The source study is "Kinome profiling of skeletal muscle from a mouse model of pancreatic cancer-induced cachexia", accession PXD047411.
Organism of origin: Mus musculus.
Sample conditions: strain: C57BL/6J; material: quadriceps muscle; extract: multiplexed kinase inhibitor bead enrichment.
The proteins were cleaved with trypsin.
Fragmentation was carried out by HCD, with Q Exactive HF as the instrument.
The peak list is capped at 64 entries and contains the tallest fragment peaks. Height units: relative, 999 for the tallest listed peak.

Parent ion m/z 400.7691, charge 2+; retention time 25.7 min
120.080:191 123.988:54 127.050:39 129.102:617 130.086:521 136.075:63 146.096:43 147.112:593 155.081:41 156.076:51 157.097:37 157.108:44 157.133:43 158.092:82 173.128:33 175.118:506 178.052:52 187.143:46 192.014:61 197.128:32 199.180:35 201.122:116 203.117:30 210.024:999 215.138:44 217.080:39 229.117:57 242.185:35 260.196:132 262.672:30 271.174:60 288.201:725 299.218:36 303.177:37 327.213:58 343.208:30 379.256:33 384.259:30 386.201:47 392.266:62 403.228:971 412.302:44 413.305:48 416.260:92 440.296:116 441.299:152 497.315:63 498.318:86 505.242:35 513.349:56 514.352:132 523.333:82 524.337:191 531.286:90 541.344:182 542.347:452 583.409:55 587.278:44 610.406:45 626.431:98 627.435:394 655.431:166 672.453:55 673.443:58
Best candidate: KASLIIR
Match confidence: 0.40
Alternatives: RGILTLK (prob. 0.10)
Another sequence also explains some of the peaks.
Neutral mass: 799.524 Da
Fragment matches for the leading candidate: 288.201 (y2) | 175.118 (y1) | 655.431 (y6-NH3) | 626.431 (b6) | 158.092 (y1-NH3) | 392.266 (parent-NH3(2+)) | 271.174 (y2-NH3) | 513.349 (b5) | 672.453 (y6) | 583.409 (y5-H2O) | 384.259 (y3-NH3)